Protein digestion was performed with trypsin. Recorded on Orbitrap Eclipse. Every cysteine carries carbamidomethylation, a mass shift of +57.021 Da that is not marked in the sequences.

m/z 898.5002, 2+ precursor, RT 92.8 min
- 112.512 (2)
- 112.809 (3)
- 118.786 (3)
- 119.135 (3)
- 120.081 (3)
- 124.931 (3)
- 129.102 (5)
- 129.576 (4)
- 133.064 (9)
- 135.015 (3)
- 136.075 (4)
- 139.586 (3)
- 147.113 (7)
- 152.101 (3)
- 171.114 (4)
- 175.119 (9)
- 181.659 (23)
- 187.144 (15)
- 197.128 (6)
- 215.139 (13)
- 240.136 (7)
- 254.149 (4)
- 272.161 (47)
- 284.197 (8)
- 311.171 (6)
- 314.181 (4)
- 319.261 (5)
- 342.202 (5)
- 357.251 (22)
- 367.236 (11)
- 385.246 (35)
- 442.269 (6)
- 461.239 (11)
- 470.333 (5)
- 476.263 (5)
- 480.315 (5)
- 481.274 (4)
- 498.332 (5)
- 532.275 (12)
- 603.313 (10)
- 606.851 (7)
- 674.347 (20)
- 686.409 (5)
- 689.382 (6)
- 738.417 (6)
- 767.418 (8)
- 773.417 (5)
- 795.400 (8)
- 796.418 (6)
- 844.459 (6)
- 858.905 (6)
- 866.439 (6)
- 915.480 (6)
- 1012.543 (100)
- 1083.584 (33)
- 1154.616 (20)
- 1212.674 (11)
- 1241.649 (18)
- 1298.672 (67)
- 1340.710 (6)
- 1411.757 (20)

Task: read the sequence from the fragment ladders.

The neutral mass is 1794.986 Da for the 2+ precursor at m/z 898.5002.

The y ions, taken from the C-terminus, build up from water plus a proton (19.018):
y1 147.113: +128.095 = K
y 461.239: +314.126 = a gap consistent with Q + W
y 532.275: +71.036 = A
y 603.313: +71.038 = A
y 674.347: +71.034 = A
y 773.417: +99.070 = V
y 844.459: +71.042 = A
y 915.480: +71.021 = A
y 1012.543: +97.063 = P
y 1083.584: +71.041 = A
y 1154.616: +71.032 = A
y 1241.649: +87.033 = S
y 1298.672: +57.023 = G
y 1411.757: +113.085 = L/I
How far from the last y ion to MH+? 384.24 = a gap, left open

Starting from a proton (1.007), the b series reads from the N-terminus:
b2 215.139: +214.132 = a gap consistent with L/I + T
b3 272.161: +57.022 = G
b4 385.246: +113.085 = L/I
b5 498.332: +113.086 = L/I

These steps get as far as [214.132]GLLGSAAPAAVAAA[314.126]K, leaving the gaps open. Any L could be I.

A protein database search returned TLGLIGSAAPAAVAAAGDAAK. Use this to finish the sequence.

Gap 214.132 -> TL (214.132)
Gap 314.126 -> GDAA (314.123)
Peptide mass: 1794.984 Da (calculated).

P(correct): 99%
Fragment matches: [(1012.54, "y12"), (1298.67, "y16"), (272.16, "b3"), (385.25, "b4"), (1083.58, "y13"), (357.25, "a4"), (1411.76, "y17"), (1154.62, "y14"), (674.35, "y8"), (1241.65, "y15"), (187.14, "a2"), (215.14, "b2"), (532.28, "y6"), (367.24, "b4-H2O"), (461.24, "y5"), (603.31, "y7"), (284.20, "int. LGL"), (147.11, "y1"), (240.14, "int. AAP"), (311.17, "int. AAPA"), (197.13, "b2-H2O"), (915.48, "y11"), (844.46, "y10"), (773.42, "y9"), (470.33, "a5"), (480.32, "b5-H2O"), (129.10, "y1-H2O"), (498.33, "b5"), (171.11, "int. LG"), (254.15, "b3-H2O")]